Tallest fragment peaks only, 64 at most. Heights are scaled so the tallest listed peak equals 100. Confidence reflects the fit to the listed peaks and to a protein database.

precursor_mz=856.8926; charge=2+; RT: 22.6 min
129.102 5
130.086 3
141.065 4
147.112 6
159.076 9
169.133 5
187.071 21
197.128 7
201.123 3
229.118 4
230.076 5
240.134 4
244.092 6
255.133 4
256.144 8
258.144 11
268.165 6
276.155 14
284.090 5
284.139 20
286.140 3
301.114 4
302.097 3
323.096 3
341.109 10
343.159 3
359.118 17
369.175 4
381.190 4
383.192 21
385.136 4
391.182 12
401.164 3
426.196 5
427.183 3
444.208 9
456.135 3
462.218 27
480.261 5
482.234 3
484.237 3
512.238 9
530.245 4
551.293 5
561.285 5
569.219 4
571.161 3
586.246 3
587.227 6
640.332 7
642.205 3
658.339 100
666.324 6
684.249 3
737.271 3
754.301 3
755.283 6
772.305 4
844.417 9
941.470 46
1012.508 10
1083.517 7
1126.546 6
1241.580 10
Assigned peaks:
658.34  y6
941.47  y8
462.22  y4
383.19  int(PVAD)
187.07  b2
284.14  int(PW)
359.12  b4
276.16  y2
391.18  y3
258.14  y2-H2O
1241.58  y11
341.11  b4-H2O
1012.51  y9
844.42  y7
159.08  a2
444.21  y4-H2O
256.14  int(PW-CO)
197.13  int(PV)
640.33  y6-H2O
147.11  y1
755.28  b8-NH3
244.09  b3
666.32  int(PWPVAD)
587.23  b6
268.17  int(PVA)
1126.55  y10
480.26  int(PWPV)
129.10  y1-H2O
551.29  int(PWPVA)
561.29  y5
169.13  int(PV-CO)
230.08  int(DN)
569.22  b6-H2O
229.12  int(DI)
301.11  int(DNA)
772.31  b8
381.19  int(PWP)
286.14  int(GDI)
130.09  y1-NH3
201.12  int(DI-CO)
302.10  int(EGD)
684.25  b7-NH3
343.16  int(IDN)
754.30  b8-H2O
401.16  int(GDID)
Match: GEGDIDNAPWPVADEK - 99%
Mods: none; Chemical formula: C74H109N19O28; Calculated mass: 1711.7689 Da; Precursor error: +1.0 ppm; Neutral mass: 1711.771 Da; Order not fixed by the main ion series: G1-E2

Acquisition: Proteins were digested with trypsin. The experiment used HCD for fragmentation.